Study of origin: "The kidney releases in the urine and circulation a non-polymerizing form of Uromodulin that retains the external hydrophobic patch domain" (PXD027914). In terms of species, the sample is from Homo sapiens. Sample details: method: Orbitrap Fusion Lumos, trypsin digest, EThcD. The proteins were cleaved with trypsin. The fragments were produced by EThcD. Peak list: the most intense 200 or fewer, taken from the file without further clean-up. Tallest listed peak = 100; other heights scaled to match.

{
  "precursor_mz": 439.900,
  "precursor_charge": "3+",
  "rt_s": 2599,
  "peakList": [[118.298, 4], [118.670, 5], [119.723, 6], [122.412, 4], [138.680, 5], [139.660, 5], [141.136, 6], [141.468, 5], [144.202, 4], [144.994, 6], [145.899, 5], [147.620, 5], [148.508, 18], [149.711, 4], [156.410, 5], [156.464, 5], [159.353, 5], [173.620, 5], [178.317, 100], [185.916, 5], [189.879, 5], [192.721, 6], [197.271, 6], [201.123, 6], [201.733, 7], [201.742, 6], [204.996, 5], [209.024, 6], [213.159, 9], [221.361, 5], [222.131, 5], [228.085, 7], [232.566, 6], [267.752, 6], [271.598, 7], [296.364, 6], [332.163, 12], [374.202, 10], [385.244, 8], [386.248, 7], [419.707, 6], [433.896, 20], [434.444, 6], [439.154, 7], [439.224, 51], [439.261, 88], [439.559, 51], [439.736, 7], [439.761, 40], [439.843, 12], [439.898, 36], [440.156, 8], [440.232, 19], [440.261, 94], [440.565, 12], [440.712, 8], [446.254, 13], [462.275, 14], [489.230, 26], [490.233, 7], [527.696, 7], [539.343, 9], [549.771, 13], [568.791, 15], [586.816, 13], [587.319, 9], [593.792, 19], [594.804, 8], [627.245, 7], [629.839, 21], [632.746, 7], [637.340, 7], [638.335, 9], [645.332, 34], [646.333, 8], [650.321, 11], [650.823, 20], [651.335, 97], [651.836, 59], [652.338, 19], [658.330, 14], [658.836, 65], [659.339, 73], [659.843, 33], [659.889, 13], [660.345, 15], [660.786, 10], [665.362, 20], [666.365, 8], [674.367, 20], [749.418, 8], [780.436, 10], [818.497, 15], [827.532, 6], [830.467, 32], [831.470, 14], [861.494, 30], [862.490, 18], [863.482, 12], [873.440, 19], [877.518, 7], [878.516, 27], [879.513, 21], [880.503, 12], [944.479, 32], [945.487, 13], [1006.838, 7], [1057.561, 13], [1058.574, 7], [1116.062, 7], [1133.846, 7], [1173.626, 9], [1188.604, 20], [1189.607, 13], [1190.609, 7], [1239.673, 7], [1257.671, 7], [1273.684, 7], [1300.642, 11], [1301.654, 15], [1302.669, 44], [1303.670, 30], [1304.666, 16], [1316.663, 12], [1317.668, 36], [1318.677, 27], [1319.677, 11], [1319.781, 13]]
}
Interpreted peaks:
ion	m/z
y(4)	462.275
z(4)	446.254
z(6)	674.367
z(7)	830.467
z(10)++	586.816
c(3)	374.202
c(4)	489.230
c(7)	873.440
c(8)	944.479
c(9)	1057.561
c(10)	1188.604
c(10)++	594.804
z(7)+H	831.470
z(10)+H	1173.626
b(7)-H2O++	419.707
precursor-H2O+++	433.896
precursor+++	439.898
precursor+++ 13C	440.232
precursor+++ 13C2	440.565
c(4) 13C	490.233
z(10)++ 13C	587.319
c(8) 13C	945.487
c(9) 13C	1058.574
c(10) 13C	1189.607
c(10) 13C2	1190.609
ID: ENLDRDIALMK (99%)
Mods: none
Intensity explained: 18%
Backbone bonds with an ion: 8 of 10
Neutral mass: 1316.678 Da
Stretches of unproven order: N2-L3, D6-I7